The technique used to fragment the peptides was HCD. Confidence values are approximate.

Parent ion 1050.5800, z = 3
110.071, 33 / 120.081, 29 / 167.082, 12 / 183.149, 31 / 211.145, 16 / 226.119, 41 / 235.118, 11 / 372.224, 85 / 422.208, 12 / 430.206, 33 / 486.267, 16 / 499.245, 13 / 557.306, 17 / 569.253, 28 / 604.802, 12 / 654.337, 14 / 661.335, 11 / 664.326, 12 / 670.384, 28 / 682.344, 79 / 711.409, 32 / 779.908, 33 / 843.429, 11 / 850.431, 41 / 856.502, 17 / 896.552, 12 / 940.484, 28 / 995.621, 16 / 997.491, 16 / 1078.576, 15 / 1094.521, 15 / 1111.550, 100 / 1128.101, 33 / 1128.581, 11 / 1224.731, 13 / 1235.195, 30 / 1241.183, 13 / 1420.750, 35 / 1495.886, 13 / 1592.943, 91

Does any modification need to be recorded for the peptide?
No, none.

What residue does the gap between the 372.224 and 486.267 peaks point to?
A difference of 114.043 is observed; it matches asparagine (N), residue mass 114.043.

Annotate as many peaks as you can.
372.224	y3 +PQK
486.267	y4 +N
557.306	y5 +A
670.384	y6 +L
896.552	y8 +LL
995.621	y9 +V
1224.731	y11 +TQ
1495.886	y14 +SAI
1592.943	y15 +P
569.253	b6
682.344	b7 +L
850.431	b9 +PA
997.491	b10 +F
1111.550	b11 +N
1420.750	b14 +PIV
856.502	y16-18(2+)
422.208	b5-18
664.326	b7-18
1094.521	b11-17
183.149	LP-28 internal
211.145	LP internal
226.119	PQ internal
235.118	HP internal
430.206	PAFN internal
110.071	imm H
120.081	imm F

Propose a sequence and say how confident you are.
PPSGTELPAFNPIVHPSAITQVLLLANPQK
ID confidence: 0.99
Alternative assignments: none

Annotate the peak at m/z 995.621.
The signal at m/z 995.621 corresponds to y9, namely the last 9 residues (VLLLANPQK), charge 1+.